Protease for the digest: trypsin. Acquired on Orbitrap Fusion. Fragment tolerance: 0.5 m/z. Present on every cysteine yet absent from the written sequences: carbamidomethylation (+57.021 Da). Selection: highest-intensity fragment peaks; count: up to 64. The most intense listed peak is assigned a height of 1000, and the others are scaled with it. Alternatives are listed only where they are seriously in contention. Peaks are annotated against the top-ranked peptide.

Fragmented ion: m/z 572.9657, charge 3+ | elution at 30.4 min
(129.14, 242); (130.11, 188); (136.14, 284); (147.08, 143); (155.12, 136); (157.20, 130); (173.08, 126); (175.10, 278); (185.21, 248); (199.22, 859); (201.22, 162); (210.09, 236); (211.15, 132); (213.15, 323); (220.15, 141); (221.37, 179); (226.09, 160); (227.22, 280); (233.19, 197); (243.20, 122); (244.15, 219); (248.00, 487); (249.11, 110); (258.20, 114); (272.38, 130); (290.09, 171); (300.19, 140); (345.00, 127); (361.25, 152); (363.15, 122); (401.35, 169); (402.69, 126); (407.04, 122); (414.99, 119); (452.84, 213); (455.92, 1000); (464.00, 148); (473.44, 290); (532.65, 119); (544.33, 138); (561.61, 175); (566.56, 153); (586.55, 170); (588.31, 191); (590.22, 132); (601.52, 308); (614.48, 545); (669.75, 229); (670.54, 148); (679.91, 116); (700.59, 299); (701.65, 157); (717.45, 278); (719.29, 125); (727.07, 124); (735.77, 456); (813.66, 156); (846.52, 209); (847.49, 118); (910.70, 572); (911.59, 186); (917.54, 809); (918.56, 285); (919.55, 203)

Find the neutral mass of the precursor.
M = (m/z − 1.00728) × 3 = 1715.875 Da.

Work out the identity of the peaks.
136.14 immonium Y | 157.20 y1-H2O | 175.10 y1 | 220.15 a2 | 452.84 b8++ or y12+++ | 455.92 y8++ | 473.44 y4 | 601.52 y5 | 614.48 y11++ | 700.59 y6 | 701.65 y6 isotope | 735.77 y13++ | 813.66 y7 | 910.70 y8 | 911.59 y8 isotope

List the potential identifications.
SCNQGPYPLVQAVKR 99%